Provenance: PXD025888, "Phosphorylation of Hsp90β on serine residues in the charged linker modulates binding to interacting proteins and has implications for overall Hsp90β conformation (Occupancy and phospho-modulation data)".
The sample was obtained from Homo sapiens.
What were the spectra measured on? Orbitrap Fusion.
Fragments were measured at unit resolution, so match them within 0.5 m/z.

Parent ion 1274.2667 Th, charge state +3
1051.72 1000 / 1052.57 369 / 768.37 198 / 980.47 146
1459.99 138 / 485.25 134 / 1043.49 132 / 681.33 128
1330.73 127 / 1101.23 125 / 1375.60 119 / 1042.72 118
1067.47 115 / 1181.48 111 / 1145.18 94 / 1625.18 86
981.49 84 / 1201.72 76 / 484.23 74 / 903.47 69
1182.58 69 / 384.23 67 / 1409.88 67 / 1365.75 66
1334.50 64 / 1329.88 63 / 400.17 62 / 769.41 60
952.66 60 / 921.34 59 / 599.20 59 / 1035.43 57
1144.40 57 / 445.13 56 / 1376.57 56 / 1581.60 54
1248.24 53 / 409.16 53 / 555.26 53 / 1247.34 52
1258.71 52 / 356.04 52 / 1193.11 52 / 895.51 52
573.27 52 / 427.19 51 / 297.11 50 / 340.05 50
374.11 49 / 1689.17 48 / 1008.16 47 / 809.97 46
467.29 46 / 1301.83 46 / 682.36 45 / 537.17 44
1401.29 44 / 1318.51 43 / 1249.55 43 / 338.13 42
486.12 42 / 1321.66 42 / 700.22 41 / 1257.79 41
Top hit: AGSSAAGASGWTSAGSLNSVPTNSAQQGHNSPDSPVTSAAK[Label:13C(6)15N(2)], probability 99%
Modifications: a heavy SILAC label on K41 | Theoretical neutral mass: 3819.7776 Da | Error: +0.2 ppm | Backbone bonds with an ion: 20 of 40 | Observed mass: 3819.778 Da | Order not shown by the fragments: A1-A5, G7-A8, S9-W11, T12-S13, A14-G15, S16-L17, N18-S19, P21-N23, S24-Q27, P32-D33, P35-V36, A39-K41
Peak labels: 297.11 y3 | 356.04 b5-18 | 374.11 b5 | 384.23 y4 | 427.19 b6-18 | 445.13 b6 | 467.29 y5-18 | 484.23 b7-18 | 485.25 y5 | 486.12 y5 13C | 555.26 b8-18 | 573.27 b8 | 681.33 y7 | 682.36 y7 13C | 768.37 y8 | 769.41 y8 13C | 895.51 y18^2 | 903.47 b11 | 980.47 y10 | 981.49 y10 13C | 1042.72 y21-18^2 | 1051.72 y21^2 | 1067.47 y11 | 1101.23 y22^2 | 1181.48 y12 | 1182.58 y12 13C | 1201.72 y24^2 | 1301.83 y26^2 | 1318.51 y13 | 1365.75 y28^2 | 1375.60 y14 | 1376.57 y14 13C | 1459.99 y30^2 | 1625.18 y33^2